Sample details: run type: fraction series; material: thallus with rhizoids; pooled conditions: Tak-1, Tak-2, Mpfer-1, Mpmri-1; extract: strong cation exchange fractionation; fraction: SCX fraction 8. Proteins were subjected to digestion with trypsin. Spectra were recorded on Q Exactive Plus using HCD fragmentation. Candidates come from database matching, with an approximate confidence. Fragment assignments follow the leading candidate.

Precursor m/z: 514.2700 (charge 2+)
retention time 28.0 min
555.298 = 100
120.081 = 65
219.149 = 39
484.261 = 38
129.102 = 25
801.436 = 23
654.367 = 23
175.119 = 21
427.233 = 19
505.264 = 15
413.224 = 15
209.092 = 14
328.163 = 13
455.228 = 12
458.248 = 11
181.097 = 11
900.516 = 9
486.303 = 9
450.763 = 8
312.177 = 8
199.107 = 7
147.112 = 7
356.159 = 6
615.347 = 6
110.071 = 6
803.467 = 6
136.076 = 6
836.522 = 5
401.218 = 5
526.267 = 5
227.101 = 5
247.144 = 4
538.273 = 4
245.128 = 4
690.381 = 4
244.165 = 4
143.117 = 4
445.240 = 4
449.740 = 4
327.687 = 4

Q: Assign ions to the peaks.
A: y1 +R 175.119, y2 +H 312.177, y3 +T 413.224, y4 +A 484.261, y5 +A 555.298, y6 +V 654.367, y6(2+) 327.687, y7 +F 801.436, y7(2+) 401.218, b2 +EP 227.101, y5-17 538.273, b2-18 209.092, b3-18 356.159, b4-18 455.228, b5-18 526.267, a2 199.107, precursor-18(2+) 505.264, FV-28 internal 219.149, PF internal 245.128, FV internal 247.144, imm. H 110.071, imm. F 120.081

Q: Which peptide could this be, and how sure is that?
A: EPFVAATHR
Match probability: 99%

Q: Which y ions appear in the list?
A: y1, y2, y3, y4, y5, y6 and y7.